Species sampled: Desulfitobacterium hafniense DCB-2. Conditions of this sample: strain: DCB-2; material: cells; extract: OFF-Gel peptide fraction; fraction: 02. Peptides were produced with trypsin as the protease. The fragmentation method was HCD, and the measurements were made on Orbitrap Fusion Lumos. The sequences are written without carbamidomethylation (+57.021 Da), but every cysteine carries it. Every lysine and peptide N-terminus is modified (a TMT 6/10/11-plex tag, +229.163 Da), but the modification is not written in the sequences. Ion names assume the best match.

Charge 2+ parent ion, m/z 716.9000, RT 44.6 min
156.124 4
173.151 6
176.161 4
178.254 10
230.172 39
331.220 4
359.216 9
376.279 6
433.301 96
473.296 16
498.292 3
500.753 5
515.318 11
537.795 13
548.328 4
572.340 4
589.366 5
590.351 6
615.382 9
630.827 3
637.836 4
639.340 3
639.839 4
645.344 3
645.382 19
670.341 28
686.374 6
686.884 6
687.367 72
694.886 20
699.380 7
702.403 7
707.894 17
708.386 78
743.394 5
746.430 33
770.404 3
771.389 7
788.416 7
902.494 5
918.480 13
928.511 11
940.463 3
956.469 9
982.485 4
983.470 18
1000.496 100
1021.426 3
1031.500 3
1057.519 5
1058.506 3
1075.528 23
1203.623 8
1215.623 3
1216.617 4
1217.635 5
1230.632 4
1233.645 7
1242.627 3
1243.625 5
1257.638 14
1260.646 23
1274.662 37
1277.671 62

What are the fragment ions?
tag ion at 230.172; a1 at 331.220; b1 at 359.216; y1 at 376.279; y2 at 433.301; b2-NH3 at 498.292; b7^2 at 500.753; b2 at 515.318; y8^2 at 537.795; y3 at 548.328; b3 at 572.340; y4 at 645.382; b4-NH3 at 670.341; b4 at 687.367; p-H2O^2 at 707.894; p-NH3^2 at 708.386; y5 at 746.430; b5-H2O at 770.404; b5-NH3 at 771.389; b5 at 788.416; y7 at 918.480; b7-H2O at 982.485; b7-NH3 at 983.470; b7 at 1000.496; b8 at 1057.519

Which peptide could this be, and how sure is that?
ERGDTPDGK (99%)

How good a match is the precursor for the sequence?
theoretical_mz=716.8935; error=+9.1 ppm.

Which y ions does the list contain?
y1, y2, y3, y4, y5, y7 and y8.

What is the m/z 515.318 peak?
The peak at m/z 515.318 is the ion b2, which here means the first 2 residues (ER), charge 1+.